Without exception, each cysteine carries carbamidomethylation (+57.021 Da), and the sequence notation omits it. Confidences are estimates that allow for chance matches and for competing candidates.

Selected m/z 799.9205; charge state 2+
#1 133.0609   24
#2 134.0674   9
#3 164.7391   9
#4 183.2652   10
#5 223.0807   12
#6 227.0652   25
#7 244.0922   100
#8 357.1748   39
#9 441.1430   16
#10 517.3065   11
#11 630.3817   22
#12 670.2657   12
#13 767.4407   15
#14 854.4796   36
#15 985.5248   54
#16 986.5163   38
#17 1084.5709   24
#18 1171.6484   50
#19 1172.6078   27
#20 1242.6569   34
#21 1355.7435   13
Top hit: DQLASVMSHLAASIR (0.50); else DQLASVMSHLAASLR (0.50)
Neutral mass: 1597.826 Da
Annotated peaks for the first candidate:
mz,ion
227.07,b2-NH3
244.09,b2
357.17,b3
517.31,y5
630.38,y6
767.44,y7
854.48,y8
985.52,y9
1242.66,y12
1355.74,y13

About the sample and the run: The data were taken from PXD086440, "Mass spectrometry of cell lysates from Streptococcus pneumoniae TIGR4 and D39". Species in the dataset: Streptococcus pneumoniae TIGR4 and Streptococcus pneumoniae D39. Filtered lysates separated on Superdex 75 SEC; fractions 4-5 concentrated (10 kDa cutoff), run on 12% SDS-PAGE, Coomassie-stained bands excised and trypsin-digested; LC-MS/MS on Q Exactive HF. Recorded for this sample: strain: TIGR4; genotype: wild type; material: cell lysate; extract: size-exclusion fractions 4-5, >10 kDa, SDS-PAGE band. The peptides result from digestion with trypsin. Measurements were performed with Q Exactive HF as the instrument.